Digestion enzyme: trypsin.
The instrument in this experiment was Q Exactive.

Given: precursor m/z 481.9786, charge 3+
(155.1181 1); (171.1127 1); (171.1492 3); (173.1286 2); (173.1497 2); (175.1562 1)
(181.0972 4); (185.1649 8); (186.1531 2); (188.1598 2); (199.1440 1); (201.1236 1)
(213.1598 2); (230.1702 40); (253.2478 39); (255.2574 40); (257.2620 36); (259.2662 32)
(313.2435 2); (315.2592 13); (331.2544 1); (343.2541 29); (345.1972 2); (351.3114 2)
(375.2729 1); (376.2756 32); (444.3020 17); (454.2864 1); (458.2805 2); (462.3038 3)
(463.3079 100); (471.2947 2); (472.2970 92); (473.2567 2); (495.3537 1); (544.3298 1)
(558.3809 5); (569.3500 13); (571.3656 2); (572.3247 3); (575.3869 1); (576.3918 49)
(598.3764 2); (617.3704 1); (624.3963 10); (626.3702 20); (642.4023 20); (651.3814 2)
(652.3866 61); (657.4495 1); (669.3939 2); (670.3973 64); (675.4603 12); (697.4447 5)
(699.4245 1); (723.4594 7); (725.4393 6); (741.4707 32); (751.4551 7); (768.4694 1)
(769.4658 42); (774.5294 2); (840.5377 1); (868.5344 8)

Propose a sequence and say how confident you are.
{"(tmt)-LEPTVVLSK(tmt)": "very high"}

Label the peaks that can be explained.
171.1492 = int VV-CO, 173.1286 = int TV-CO, 185.1649 = int VL-CO, 199.1440 = int VV, 201.1236 = int TV, 213.1598 = int VL, 230.1702 = whole tag, 315.2592 = a1, 343.2541 = b1, 376.2756 = y1, 444.3020 = a2, 454.2864 = b2-H2O, 463.3079 = y2, 472.2970 = b2, 558.3809 = y3-H2O, 569.3500 = b3, 576.3918 = y3, 642.4023 = a4, 652.3866 = b4-H2O, 657.4495 = y4-H2O, 670.3973 = b4, 675.4603 = y4, 741.4707 = a5, 751.4551 = b5-H2O, 769.4658 = b5, 774.5294 = y5, 840.5377 = a6, 868.5344 = b6

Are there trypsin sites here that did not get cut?
None present.